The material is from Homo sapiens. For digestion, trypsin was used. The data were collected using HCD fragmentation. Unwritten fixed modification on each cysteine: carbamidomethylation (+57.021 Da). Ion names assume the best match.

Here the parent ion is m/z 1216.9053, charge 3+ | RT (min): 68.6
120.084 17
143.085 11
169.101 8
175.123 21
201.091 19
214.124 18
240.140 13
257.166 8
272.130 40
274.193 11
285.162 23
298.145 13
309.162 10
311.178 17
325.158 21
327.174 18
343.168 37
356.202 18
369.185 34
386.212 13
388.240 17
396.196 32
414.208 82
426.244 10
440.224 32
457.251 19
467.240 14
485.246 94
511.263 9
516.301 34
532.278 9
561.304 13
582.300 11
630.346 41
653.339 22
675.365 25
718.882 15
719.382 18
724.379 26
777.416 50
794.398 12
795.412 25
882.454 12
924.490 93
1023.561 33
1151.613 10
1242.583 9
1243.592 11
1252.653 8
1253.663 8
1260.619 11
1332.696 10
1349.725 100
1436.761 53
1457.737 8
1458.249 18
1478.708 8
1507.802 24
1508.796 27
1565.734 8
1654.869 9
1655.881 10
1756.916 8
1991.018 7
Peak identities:
y1 +R: 175.123
y2 +V: 274.193
y3 +N: 388.240
y5 +GA: 516.301
y6 +N: 630.346
y7 +F: 777.416
y8 +F: 924.490
y9 +V: 1023.561
y10 +Q: 1151.613
y12 +PT: 1349.725
y12++: 675.365
y13 +S: 1436.761
y13++: 718.882
y14 +A: 1507.802
y15 +F: 1654.869
y2-NH3: 257.166
y12-NH3: 1332.696
immonium F: 120.084
y13++ M+1: 719.382
y14 M+1: 1508.796
y15 M+1: 1655.881
Interpretation: AYAEAAAAPAAASGPNQM(+15.99)SFTFASPTQVFFNGANVR (confidence 0.60)
Observed mass: 3647.694 Da